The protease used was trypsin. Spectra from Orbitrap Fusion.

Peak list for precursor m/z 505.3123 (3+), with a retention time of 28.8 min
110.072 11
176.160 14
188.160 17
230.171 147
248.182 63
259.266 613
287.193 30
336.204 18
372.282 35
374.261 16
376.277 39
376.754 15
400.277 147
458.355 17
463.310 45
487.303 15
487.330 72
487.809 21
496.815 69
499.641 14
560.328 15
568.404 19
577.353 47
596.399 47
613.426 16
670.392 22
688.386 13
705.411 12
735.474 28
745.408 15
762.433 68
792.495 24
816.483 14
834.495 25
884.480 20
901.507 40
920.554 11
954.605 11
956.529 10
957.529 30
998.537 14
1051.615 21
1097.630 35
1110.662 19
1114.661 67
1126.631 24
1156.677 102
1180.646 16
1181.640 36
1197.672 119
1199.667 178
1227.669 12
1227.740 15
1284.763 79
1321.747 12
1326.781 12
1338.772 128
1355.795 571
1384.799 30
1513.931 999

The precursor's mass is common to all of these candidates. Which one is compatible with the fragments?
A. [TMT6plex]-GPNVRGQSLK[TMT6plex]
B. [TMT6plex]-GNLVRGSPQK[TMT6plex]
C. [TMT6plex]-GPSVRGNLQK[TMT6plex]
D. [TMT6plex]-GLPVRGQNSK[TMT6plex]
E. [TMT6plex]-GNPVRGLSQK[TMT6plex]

D, sequence [TMT6plex]-GLPVRGQNSK[TMT6plex].

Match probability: 0.99
Marked peaks: whole tag = 230.171, b1 = 287.193, a2 = 372.282, y1 = 376.277, b5++ = 376.754, b2 = 400.277, y2 = 463.310, precursor-NH3+++ = 499.641, y3-NH3 = 560.328, a4 = 568.404, y3 = 577.353, b4 = 596.399, y4-NH3 = 688.386, y4 = 705.411, b5-NH3 = 735.474, y5-NH3 = 745.408, y5 = 762.433, b6-NH3 = 792.495, y6-NH3 = 901.507, b7-NH3 = 920.554, b8 = 1051.615, y8-NH3 = 1097.630, y8 = 1114.661, y9 = 1227.740, precursor = 1513.931